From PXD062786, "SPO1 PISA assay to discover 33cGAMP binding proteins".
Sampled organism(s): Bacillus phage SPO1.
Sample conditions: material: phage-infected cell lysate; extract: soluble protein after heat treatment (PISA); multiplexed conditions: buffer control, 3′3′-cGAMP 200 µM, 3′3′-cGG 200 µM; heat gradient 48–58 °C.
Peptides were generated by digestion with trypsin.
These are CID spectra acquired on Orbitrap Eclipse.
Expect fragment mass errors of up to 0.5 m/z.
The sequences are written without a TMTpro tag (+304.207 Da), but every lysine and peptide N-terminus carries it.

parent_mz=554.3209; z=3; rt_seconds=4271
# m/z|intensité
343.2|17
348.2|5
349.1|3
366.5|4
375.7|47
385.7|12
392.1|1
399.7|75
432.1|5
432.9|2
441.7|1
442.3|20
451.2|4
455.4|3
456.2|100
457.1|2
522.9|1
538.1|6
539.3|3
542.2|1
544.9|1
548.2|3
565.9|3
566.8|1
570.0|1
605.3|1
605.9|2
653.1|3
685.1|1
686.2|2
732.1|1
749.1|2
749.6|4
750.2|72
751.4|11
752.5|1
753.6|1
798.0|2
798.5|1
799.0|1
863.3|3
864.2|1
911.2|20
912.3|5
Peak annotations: 451.2 (y1) | 538.1 (y2) | 653.1 (y3) | 750.2 (y4) | 375.7 (y4(2+)) | 863.3 (y5) | 432.1 (y5(2+)) | 343.2 (b4(2+)) | 399.7 (b5(2+)) | 911.2 (b6) | 456.2 (b6(2+)) | 548.2 (precursor-18(3+)) | 539.3 (y2+i) | 751.4 (y4+i) | 864.2 (y5+i) | 912.3 (b6+i)
Suggested sequence: AGHDIIPDSK (firm, 99%)
Chemical formula: C61[13C]14H123N15[15N]4O22
Calculated monoisotopic mass: 1659.9441 Da
Precursor error: -2.0 ppm
Explained intensity: 82%
Cleavages seen: 6 of 9
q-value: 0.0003